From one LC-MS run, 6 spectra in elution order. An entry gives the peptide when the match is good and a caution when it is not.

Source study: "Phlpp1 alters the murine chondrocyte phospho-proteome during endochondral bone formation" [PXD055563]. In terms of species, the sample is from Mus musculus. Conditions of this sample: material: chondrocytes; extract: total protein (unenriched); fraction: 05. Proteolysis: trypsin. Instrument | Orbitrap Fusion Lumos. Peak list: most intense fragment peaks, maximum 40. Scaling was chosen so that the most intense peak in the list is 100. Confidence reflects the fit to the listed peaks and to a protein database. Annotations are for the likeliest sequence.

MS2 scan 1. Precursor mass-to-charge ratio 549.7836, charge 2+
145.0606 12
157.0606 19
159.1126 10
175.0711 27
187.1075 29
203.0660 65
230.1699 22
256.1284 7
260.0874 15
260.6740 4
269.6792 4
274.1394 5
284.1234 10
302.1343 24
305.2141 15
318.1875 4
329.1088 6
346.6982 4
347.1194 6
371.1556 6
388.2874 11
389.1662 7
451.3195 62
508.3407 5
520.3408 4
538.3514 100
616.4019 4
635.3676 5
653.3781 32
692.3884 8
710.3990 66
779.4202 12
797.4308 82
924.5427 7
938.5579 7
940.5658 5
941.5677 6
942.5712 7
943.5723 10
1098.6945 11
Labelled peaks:
  451.3195 y1 +K(+304.21)
  538.3514 y2 +S
  653.3781 y3 +D
  710.3990 y4 +G
  797.4308 y5 +S
  203.0660 b2 +SD
  302.1343 b3 +V
  389.1662 b4 +S
  520.3408 y2-H2O
  635.3676 y3-H2O
  692.3884 y4-H2O
  346.6982 y4-H2O++
  779.4202 y5-H2O
  284.1234 b3-H2O
  371.1556 b4-H2O
  175.0711 a2
  274.1394 a3
  145.0606 int. SG
  159.1126 int. VS-CO
  187.1075 int. VS
  260.0874 int. SGD
  347.1194 int. SGDS
  305.2141 tag ion
Peptide matches:
* SDVSGDSK(+304.21) (confidence 99%)
Molecular formula: C38[13C]7H76N10[15N]2O19

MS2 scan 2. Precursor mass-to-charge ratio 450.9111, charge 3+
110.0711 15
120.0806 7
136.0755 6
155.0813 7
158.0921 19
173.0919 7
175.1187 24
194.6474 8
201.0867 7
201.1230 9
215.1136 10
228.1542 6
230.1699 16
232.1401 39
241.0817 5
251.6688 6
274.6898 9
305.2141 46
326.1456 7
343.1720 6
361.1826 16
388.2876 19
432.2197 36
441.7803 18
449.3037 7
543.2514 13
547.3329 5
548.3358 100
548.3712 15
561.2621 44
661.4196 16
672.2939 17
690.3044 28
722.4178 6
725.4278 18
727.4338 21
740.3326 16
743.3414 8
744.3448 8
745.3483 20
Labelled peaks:
  175.1187 y1 +R
  232.1401 y2 +G
  361.1826 y3 +E
  432.2197 y4 +A
  561.2621 y5 +E
  690.3044 y6 +E
  548.3358 b2 +K(+304.21)D
  661.4196 b3 +L
  158.0921 y1-NH3
  215.1136 y2-NH3
  343.1720 y3-H2O
  543.2514 y5-H2O
  672.2939 y6-H2O
  173.0919 int. EA-CO
  201.0867 int. EA
  305.2141 tag ion
Peptide matches:
* K(+304.21)DLEEAEGR (confidence 90%)
* (+304.21)-KDLEEAEGR (confidence 5%)
Molecular formula: C50[13C]7H96N14[15N]2O21

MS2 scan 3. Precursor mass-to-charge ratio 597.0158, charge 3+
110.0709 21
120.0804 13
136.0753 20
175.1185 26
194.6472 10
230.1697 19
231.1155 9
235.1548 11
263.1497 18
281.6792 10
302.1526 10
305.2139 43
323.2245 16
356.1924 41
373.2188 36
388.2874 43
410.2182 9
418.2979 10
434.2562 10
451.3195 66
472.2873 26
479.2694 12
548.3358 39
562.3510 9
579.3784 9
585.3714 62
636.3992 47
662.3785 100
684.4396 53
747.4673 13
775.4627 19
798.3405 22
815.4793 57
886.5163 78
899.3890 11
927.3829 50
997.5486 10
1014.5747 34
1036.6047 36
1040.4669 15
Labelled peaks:
  175.1185 y1 +R
  373.2188 y3 +PT
  472.2873 y4 +V
  585.3714 y5 +I
  684.4396 y6 +V
  815.4793 y7 +M
  886.5163 y8 +A
  1014.5747 y9 +Q
  548.3358 b2 +K(+304.21)D
  662.3785 b3 +N
  775.4627 b4 +I
  356.1924 y3-NH3
  997.5486 y9-NH3
  479.2694 b6-NH3++
  747.4673 a4
  231.1155 int. MV
  302.1526 int. AMV
  305.2139 tag ion
Peptide matches:
* K(+304.21)DNIQAMVIVPTR (confidence 95%)
Molecular formula: C72[13C]7H138N20[15N]2O22S

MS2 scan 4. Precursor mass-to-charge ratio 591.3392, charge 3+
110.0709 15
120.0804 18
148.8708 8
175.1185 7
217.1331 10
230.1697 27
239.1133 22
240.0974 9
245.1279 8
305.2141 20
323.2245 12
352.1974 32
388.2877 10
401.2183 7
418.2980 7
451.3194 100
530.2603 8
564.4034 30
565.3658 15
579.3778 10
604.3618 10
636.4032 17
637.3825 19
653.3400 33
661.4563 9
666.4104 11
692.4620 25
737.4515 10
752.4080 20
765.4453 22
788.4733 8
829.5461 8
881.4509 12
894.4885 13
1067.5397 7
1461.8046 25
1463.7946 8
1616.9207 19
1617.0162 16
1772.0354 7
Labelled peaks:
  451.3194 y1 +K(+304.21)
  564.4034 y2 +L
  692.4620 y4 +GA
  239.1133 b2 +TH
  352.1974 b3 +L
  653.3400 b6 +PGF
  752.4080 b7 +V
  881.4509 b8 +E
  401.2183 int. PGFV
  530.2603 int. PGFVE
  110.0709 imm H
  120.0804 imm F
  305.2141 tag ion
Peptide matches:
* THLPGFVEQAGALK(+304.21) (confidence 99%)
Molecular formula: C75[13C]7H131N19[15N]2O22

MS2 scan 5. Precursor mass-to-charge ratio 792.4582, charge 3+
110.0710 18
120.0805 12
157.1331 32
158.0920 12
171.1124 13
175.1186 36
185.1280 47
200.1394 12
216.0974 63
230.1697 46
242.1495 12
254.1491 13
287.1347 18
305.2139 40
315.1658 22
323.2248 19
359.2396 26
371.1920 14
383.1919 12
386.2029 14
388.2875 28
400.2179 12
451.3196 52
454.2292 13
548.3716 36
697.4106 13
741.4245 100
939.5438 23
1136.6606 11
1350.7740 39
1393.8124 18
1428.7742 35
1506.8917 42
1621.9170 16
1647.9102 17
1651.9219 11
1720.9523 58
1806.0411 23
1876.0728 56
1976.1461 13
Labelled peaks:
  175.1186 y1 +R
  359.2396 y3 +AI
  741.4245 y7
  1393.8124 y10 +GYK(+304.21)
  697.4106 y10++
  1506.8917 y11 +L
  1621.9170 y12 +D
  1806.0411 y14 +AL
  1976.1461 y16 +VA
  185.1280 b2 +IA
  400.2179 b4 +SQ
  158.0920 y1-NH3
  254.1491 b3-H2O
  383.1919 b4-NH3
  157.1331 a2
  242.1495 int. VAA
  287.1347 int. ASQ
  315.1658 int. SQV
  371.1920 int. AALD
  386.2029 int. ASQV
  454.2292 int. PGVEA
  305.2139 tag ion
Peptide matches:
* IASQVAALDLGYK(+304.21)PGVEAIR (confidence 90%)
Molecular formula: C101[13C]7H180N26[15N]2O31

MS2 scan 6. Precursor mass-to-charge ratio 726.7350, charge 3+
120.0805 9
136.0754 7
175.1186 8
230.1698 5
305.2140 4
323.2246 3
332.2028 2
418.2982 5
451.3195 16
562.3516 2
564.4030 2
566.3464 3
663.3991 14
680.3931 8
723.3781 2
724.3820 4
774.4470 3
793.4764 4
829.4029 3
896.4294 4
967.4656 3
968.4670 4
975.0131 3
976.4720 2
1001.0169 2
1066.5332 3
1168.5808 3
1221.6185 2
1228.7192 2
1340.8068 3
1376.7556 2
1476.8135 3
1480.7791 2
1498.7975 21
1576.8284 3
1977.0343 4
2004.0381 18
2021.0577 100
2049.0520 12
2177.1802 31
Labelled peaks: -
Peptide matches: unassigned